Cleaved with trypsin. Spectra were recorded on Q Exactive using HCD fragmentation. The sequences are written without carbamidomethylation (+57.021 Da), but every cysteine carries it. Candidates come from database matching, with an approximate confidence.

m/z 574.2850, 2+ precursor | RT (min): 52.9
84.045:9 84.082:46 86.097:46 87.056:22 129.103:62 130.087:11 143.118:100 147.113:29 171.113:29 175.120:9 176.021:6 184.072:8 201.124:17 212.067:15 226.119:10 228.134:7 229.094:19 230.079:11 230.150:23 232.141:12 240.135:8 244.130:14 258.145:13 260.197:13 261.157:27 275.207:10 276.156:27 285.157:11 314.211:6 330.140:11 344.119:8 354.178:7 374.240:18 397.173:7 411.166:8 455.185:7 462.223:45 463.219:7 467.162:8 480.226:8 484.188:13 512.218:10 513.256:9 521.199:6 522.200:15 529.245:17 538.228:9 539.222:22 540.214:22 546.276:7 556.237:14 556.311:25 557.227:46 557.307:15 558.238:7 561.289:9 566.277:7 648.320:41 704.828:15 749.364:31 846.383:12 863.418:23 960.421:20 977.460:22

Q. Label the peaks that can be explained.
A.
147.113  y1+
276.156  y2+
462.223  y4+
561.289  y5+
648.320  y6+
749.364  y7+
863.418  y8+
977.460  y9+
171.113  b2+
285.157  b3+
129.103  y1-H2O+
130.087  y1-NH3+
258.145  y2-H2O+
846.383  y8-NH3+
960.421  y9-NH3+
480.226  y9-H2O++
143.118  a2+
226.119  int(SVG-H2O)
228.134  int(LN)
229.094  int(NN)
244.130  int(SVG)
330.140  int(NNT)
84.045  imm E-H2O
84.082  imm K-NH3
86.097  imm L/I
87.056  imm N

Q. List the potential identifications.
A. GLNNTSVGEEK
ID confidence: almost certain, 99%

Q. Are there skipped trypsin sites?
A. No site was missed.